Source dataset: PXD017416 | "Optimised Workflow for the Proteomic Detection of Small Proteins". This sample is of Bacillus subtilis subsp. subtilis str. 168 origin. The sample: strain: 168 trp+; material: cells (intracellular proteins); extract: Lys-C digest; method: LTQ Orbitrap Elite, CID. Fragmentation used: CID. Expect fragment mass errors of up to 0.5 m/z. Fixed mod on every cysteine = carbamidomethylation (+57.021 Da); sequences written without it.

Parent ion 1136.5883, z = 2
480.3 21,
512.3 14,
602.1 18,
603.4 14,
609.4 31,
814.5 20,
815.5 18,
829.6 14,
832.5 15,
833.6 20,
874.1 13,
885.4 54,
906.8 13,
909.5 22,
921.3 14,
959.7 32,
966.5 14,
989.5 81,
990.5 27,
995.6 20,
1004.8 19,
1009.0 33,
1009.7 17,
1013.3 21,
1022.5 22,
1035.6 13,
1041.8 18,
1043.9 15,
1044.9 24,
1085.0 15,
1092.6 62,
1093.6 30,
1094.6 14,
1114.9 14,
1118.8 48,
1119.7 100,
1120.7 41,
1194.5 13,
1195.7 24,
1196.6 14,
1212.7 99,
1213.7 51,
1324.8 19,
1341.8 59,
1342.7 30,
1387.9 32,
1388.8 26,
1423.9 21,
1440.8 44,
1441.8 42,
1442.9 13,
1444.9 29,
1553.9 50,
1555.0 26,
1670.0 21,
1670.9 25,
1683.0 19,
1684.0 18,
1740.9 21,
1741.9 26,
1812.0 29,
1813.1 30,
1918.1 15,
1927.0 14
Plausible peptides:
* GQAVSFEIVEGNRGPQAANVTK (99%)
PTMs: none
Molecular formula: C97H158N30O33
Monoisotopic mass: 2271.1608 Da
Matched intensity: 50%
Backbone bonds with an ion: 13 of 21
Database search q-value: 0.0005
Protein match: Cold shock protein CspB (cspB, P32081)
Residues: 44-65
Neutral mass: 2271.162 Da
Cleavage: one end was not made by the enzyme
Order taken from the database: G1-A3, V4-F6, G11-N12, P15-Q16, N19-V20, T21-K22
Explained peaks:
814.5: b8-H2O
832.5: b8
885.4: y9
1009.0: y19 2+
1013.3: b20 2+
1041.8: y10
1195.7: y12-NH3
1196.6: y12-NH3 isotope
1212.7: y12
1213.7: y12 isotope
1324.8: y13-NH3
1341.8: y13
1342.7: y13 isotope
1387.9: b13
1388.8: b13 isotope
1440.8: y14
1441.8: y14 isotope
1444.9: b14
1553.9: y15
1555.0: y15 isotope
1670.0: b16
1670.9: b16 isotope
1683.0: y16
1684.0: y16 isotope
1740.9: b17
1741.9: b17 isotope
1812.0: b18
1813.1: b18 isotope